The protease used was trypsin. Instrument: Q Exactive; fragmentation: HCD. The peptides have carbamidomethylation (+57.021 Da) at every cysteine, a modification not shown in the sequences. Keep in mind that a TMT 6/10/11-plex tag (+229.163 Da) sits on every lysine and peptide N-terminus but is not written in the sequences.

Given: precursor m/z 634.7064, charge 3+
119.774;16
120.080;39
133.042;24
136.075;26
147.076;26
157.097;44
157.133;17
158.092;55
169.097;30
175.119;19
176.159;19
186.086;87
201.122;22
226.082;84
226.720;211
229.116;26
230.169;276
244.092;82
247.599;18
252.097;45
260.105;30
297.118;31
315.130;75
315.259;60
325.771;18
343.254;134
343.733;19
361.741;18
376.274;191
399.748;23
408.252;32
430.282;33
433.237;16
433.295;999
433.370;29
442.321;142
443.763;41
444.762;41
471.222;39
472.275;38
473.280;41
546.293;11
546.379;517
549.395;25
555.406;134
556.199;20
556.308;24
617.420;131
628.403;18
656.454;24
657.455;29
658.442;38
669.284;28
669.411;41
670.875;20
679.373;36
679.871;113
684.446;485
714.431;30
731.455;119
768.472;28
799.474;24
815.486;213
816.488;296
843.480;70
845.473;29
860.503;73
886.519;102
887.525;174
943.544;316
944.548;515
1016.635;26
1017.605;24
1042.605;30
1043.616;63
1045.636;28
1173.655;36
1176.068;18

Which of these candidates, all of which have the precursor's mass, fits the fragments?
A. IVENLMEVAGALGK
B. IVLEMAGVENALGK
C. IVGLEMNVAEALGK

IVLEMAGVENALGK, labeled B. Matched fragment ions of the b and y series: 6 for A, 14 for B and 6 for C.

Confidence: 99%
Matched peaks: 433.295 [y2], 546.379 [y3], 684.446 [b4], 943.544 [b7], 230.169 [cleaved tag], 815.486 [b5], 376.274 [y1], 442.321 [b2], 343.254 [b1], 555.406 [b3], 617.420 [y4], 731.455 [y5], 886.519 [b6], 186.086 [int. NA], 226.082 [int. EN-H2O], 244.092 [int. EN], 315.130 [int. ENA], 860.503 [y6], 843.480 [y6-NH3], 315.259 [a1], 158.092 [int. NA-CO], 157.097 [int. GV], 297.118 [int. ENA-H2O], 260.105 [int. MAG], 1042.605 [b8], 714.431 [y5-NH3], 229.116 [int. VE], 656.454 [a4], 201.122 [int. VE-CO]